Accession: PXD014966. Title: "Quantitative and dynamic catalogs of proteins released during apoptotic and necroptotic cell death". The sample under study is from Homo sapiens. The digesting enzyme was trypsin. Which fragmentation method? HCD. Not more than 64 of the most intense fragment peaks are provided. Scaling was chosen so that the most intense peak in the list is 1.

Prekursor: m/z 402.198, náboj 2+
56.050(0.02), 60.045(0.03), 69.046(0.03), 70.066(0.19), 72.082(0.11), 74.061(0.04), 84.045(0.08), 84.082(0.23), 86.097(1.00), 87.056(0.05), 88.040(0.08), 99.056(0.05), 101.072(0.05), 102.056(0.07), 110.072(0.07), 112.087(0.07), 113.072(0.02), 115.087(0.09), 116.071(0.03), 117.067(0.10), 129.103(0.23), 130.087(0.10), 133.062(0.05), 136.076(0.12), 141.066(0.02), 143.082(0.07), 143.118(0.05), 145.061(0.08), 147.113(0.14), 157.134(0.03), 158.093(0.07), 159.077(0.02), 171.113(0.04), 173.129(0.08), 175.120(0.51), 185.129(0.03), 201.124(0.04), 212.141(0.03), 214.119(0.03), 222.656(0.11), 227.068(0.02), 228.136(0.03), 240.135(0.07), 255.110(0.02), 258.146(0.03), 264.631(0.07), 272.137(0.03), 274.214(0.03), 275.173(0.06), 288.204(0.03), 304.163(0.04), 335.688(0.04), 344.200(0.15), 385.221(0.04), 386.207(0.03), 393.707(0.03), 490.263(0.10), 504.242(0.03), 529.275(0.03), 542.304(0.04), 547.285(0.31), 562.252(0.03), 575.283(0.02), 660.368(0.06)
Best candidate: AVEEAER
Estimated confidence: 0.55
Assigned peaks: 175.120 [y1]; 304.163 [y2]; 504.242 [y4]; 171.113 [b2]; 158.093 [y1-NH3]; 143.118 [a2]; 72.082 [imm V]; 84.045 [imm E-H2O]; 102.056 [imm E]; 112.087 [imm R-NH3]